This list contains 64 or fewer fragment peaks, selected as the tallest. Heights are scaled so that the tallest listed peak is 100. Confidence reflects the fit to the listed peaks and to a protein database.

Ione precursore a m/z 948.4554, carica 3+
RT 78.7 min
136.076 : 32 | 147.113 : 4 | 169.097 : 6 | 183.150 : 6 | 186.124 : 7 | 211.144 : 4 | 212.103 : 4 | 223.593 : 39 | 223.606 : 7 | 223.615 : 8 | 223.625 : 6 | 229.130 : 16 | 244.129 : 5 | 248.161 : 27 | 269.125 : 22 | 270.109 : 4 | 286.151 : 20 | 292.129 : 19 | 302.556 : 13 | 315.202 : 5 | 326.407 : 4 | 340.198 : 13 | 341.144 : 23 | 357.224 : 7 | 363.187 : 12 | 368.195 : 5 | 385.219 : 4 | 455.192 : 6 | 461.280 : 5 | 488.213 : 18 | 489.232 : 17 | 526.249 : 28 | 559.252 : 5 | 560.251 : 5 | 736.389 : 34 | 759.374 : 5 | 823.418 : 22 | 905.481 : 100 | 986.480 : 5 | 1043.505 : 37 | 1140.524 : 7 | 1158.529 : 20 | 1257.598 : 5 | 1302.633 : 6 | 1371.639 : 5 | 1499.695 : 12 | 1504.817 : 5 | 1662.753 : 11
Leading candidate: GK(carb)GVYQYVDKYGANVDGYSPIYDTK
Chance of being right: 0.90
Molecular formula: C129H187N31O42 | Explained intensity: 58% | Cleavages seen: 16 of 24 | From protein: Photosystem II 10 kDa polypeptide, chloroplastic (KK1_014449, A0A151SW65) | Organism: Cajanus cajan | Measured neutral mass: 2842.344 Da
Marked peaks: y_1 147.11 | y_2 248.16 | y_3 363.19 | y_4 526.25 | y_6 736.39 | y_7 823.42 | y_8 986.48 | y_9 1043.51 | y_10 1158.53 | y_11 1257.60 | y_12 1371.64 | y_14 1499.70 | y_15 1662.75 | b_2 229.13 | b_3 286.15 | b_4 385.22 | y_10-H2O 1140.52 | b_2-NH3 212.10 | b_3-NH3 269.13 | b_4-NH3 368.20 | a_4 357.22 | int. PI-CO 183.15 | int. PI 211.14 | int. DK 244.13 | int. YQ 292.13 | int. YQY 455.19 | int. PIYD 489.23 | Imm-Y 136.08

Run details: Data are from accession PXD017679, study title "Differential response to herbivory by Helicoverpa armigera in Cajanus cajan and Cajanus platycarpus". Species of origin: Cajanus cajan. enzyme=trypsin. Analysis was carried out on Q Exactive HF.